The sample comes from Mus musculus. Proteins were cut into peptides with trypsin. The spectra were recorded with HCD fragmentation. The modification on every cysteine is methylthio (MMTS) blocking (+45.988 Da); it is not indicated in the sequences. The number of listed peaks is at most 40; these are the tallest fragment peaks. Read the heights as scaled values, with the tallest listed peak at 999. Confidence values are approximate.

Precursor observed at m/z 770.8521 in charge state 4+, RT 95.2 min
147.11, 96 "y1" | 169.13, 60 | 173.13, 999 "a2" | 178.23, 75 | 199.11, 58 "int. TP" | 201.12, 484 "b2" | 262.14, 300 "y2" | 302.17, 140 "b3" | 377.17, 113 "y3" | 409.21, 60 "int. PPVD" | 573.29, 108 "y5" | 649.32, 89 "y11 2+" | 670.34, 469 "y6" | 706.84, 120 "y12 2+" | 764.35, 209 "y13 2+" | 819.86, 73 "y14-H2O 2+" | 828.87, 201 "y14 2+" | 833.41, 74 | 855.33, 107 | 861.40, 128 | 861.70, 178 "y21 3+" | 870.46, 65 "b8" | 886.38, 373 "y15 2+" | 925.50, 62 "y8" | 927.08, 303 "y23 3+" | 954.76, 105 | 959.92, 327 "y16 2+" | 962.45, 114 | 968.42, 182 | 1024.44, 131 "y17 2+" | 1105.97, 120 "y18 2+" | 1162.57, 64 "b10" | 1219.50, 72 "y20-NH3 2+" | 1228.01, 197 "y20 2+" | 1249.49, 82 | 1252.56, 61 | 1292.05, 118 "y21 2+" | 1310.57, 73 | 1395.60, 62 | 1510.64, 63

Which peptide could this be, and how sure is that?
1) TVTPVKDEYEFDEDDEQDRVPPVDDK | 0.99

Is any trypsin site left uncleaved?
Missed cleavage count: 2; located after K6 and R19.